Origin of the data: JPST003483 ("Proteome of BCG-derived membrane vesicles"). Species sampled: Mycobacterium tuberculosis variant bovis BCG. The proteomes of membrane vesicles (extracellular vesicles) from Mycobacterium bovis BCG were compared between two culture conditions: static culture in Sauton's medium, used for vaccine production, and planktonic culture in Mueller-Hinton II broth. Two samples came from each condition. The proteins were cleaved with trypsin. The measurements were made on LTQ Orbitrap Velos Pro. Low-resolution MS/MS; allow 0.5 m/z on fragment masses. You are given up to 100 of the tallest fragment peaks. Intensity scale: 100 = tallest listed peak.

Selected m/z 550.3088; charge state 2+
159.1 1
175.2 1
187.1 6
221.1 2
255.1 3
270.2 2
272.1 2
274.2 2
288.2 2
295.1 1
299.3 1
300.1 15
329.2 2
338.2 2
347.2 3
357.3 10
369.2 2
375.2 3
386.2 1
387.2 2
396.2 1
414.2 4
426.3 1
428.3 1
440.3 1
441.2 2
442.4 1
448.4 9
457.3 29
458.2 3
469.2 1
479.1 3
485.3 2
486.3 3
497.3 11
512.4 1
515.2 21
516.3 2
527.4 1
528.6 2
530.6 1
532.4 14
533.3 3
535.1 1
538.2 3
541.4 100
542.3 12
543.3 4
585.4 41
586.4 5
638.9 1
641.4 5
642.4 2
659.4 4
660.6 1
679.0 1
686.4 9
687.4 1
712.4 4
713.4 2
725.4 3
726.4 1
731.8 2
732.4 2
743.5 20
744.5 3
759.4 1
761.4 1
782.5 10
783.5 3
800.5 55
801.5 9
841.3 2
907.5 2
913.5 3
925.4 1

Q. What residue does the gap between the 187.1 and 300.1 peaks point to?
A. The difference is 113.0, which corresponds to leucine or isoleucine (L/I), residue mass 113.1.

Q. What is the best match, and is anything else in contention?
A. DALGGTPLTVR (secure, 99%)

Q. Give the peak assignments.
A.
y3	375.2
y5	585.4
y6	686.4
y7	743.5
y8	800.5
y9	913.5
y9++	457.3
b2	187.1
b3	300.1
b5	414.2
b6	515.2
y8-H2O	782.5
y9-H2O++	448.4
b6-H2O	497.3
a3	272.1
b4 or y3-H2O	357.3
prec-H2O++	541.4
b6 M+1	516.3
y5 M+1	586.4
y6 M+1	687.4
y7 M+1	744.5
y8 M+1	801.5

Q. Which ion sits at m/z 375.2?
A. m/z 375.2 is identified as y3, representing the last 3 residues (TVR), charge 1+.